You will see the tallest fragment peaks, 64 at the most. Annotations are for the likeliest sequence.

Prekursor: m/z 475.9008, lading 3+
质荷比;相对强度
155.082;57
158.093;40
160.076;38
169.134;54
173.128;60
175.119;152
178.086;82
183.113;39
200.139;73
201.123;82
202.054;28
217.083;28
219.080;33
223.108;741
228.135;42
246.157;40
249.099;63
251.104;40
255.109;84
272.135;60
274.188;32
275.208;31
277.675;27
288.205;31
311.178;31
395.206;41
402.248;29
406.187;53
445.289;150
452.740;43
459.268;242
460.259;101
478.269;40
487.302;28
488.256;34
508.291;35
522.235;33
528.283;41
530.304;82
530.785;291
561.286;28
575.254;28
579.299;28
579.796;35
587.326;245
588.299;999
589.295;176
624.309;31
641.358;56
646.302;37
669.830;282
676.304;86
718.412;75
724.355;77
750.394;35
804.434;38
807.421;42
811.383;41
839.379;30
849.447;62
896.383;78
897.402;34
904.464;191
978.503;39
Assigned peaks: none made
Call: no peptide assigned
Neutral mass: 1424.681 Da

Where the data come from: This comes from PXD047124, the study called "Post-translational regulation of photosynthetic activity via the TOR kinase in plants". This one is from Nicotiana benthamiana. Experimental condition: material: leaf. Proteins were proteolysed with trypsin. The spectra come from Q Exactive, and fragmentation was by HCD.